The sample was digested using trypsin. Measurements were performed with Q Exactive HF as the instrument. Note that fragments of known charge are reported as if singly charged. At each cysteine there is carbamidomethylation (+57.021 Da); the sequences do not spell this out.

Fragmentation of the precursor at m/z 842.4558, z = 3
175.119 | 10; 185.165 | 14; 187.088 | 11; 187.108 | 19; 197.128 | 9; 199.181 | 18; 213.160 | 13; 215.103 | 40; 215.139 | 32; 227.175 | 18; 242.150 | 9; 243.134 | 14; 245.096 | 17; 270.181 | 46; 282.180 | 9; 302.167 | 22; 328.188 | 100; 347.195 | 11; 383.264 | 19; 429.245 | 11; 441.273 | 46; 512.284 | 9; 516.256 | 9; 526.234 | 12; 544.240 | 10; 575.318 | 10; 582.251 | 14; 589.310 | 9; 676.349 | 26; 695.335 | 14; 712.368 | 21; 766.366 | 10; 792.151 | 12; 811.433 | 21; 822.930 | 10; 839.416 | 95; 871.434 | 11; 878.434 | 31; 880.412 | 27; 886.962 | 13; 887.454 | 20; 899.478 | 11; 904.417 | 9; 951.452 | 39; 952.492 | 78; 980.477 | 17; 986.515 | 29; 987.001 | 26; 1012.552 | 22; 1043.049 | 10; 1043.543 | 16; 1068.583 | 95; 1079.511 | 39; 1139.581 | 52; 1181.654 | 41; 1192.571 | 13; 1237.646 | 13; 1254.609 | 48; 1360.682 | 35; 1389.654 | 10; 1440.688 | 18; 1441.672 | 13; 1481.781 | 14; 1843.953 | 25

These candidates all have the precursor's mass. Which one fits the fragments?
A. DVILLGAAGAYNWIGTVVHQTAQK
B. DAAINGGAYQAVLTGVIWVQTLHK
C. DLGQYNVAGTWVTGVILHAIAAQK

It is A, DVILLGAAGAYNWIGTVVHQTAQK. Matches among the b and y ions: 14 for A, 0 for B and 0 for C.

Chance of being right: 0.99
Labelled peaks:
m/z 187.108: a2
m/z 215.103: b2
m/z 242.150: internal-LGA
m/z 328.188: b3
m/z 429.245: y4-H2O
m/z 441.273: b4
m/z 575.318: y5
m/z 712.368: y6
m/z 811.433: y7
m/z 822.930: y14 2+
m/z 886.962: y16 2+
m/z 986.515: y19 2+
m/z 1043.049: y20 2+
m/z 1043.543: y20 2+ isotope
m/z 1068.583: y10
m/z 1181.654: y11
m/z 1481.781: y13
m/z 1843.953: y17